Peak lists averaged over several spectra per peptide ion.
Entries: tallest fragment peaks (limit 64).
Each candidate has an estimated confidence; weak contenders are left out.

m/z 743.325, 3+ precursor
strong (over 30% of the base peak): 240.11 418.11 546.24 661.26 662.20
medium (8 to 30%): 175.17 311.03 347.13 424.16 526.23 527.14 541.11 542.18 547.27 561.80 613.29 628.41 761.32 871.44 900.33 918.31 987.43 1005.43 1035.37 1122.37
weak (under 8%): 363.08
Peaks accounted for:
240.11 b2-H2O
311.03 b3-H2O
347.13 y3
418.11 y4
424.16 b8^2
541.11 b5-H2O
546.24 y6
547.27 y6 13C
561.80 y11^2
661.26 y7
662.20 y7 13C
871.44 y9-NH3
900.33 b9-H2O
918.31 b9
987.43 b10-H2O
1005.43 b10
1035.37 y10
1122.37 y11
Assignment: EKADDSSNASTSM(ox)QVDGAAAEK
Assignment confidence: 0.90
Could also be: -
Chemical formula: C86H142N26O41S; Explained intensity: 82%; Cleavages seen: 9 of 21

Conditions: Sample species: Zea mays. Fragmentation method: HCD. MS2 resolution: low (0.5 m/z tolerance).